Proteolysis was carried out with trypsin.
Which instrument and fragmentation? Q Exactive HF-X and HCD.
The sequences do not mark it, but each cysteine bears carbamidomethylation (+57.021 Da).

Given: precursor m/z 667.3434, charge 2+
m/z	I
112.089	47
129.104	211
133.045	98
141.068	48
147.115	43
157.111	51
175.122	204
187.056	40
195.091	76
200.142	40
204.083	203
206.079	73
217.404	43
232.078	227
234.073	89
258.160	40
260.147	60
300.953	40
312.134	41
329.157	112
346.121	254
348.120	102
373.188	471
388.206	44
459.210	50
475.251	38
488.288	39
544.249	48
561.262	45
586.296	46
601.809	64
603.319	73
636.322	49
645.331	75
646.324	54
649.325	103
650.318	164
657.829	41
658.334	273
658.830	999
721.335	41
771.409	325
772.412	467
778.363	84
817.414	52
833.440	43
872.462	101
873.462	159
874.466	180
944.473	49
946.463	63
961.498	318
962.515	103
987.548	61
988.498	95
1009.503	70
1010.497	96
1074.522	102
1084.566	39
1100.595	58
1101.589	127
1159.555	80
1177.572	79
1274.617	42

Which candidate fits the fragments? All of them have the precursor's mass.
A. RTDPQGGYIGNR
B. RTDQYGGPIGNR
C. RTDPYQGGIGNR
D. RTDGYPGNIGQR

Answer B: RTDQYGGPIGNR.

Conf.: confident
Assignments: precursor-NH3²⁺ 658.830 | b3 373.188 | y9 961.498 | precursor-H2O²⁺ 658.334 | y1 175.122 | y3-NH3 329.157 | b9 988.498 | b7 778.363 | b11 1159.555 | y11 1177.572 | y1-H2O 157.111 | y9-NH3 944.473 | imm R-NH3 112.089 | y8 833.440 | b6 721.335 | b2 258.160
Probably mixed in: CANLTPAQQAEK (2+), giving y1 147.115 | b2 232.078 | b3 346.121 | b4 459.210 | y5 603.319 | y7 771.409 | y8 872.462